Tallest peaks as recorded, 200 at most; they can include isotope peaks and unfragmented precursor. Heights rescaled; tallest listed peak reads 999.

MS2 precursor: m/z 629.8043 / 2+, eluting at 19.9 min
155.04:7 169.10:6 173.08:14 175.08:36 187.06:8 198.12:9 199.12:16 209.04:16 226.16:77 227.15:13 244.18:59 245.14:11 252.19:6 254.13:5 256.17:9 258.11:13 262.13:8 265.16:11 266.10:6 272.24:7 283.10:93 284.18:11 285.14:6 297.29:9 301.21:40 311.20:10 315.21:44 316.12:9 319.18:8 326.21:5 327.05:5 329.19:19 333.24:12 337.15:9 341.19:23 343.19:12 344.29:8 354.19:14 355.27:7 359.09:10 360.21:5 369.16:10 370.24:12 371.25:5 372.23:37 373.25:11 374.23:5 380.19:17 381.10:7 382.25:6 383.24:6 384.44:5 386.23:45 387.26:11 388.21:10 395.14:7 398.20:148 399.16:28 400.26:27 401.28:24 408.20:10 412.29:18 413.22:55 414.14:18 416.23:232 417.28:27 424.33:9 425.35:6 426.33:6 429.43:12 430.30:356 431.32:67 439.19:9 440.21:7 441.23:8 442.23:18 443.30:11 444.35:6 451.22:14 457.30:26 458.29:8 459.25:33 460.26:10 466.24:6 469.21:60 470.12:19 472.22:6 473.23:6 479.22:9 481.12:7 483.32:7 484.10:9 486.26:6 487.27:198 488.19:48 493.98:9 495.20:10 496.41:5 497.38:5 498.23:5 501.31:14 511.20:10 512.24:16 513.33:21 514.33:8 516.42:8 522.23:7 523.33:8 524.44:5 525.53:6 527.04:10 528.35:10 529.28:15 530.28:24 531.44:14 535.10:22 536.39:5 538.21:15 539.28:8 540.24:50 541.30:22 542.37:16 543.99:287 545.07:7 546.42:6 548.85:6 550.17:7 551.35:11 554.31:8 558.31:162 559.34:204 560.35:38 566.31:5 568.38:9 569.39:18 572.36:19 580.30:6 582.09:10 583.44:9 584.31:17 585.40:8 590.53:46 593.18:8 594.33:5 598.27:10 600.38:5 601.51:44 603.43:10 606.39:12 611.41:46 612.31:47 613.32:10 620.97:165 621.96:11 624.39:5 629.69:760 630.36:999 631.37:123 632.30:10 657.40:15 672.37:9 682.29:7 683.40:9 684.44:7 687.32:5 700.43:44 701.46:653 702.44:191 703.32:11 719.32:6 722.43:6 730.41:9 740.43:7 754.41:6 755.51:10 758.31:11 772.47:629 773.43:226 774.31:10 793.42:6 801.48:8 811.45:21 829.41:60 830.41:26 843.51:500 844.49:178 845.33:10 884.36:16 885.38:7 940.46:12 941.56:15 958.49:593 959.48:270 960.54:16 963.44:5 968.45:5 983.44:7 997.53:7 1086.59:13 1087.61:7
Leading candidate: GDKDAAAAEPASR
Certainty: 99%
Modifications: none
Formula: C50H83N17O21
Calculated mass: 1257.5949 Da
Explained intensity: 61%
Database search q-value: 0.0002
What each peak is: 175.08: y1, 430.30: y4, 559.34: y5, 701.46: y7, 772.47: y8, 843.51: y9, 958.49: y10, 543.99: y11^2, 173.08: b2, 301.21: b3, 416.23: b4, 487.27: b5, 558.31: b6, 700.43: b8, 829.41: b9, 244.18: y2-18, 412.29: y4-18, 941.56: y10-17, 283.10: b3-18, 398.20: b4-18, 469.21: b5-18, 540.24: b6-18, 611.41: b7-18, 811.45: b9-18, 459.25: a5, 530.28: a6, 620.97: prec-18^2, 417.28: b4 iso1, 431.32: y4 iso1, 470.12: b5-18 iso1, 488.19: b5 iso1, 560.35: y5 iso1, 702.44: y7 iso1, 773.43: y8 iso1, 830.41: b9 iso1, 844.49: y9 iso1, 959.48: y10 iso1

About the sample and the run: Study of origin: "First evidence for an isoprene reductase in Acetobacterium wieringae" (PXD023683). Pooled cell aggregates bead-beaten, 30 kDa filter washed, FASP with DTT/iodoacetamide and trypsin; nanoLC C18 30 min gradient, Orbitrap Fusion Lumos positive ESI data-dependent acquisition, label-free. Experimental condition: organism: enrichment culture (Acetobacterium wieringae and Comamonas sp.); material: cells; medium: H2/bicarbonate minimal medium; treatment: no isoprene; time: 10 days. The digestion used trypsin. Fragmentation by HCD; spectra measured on Orbitrap Fusion Lumos. Low-resolution MS/MS; allow 0.5 m/z on fragment masses.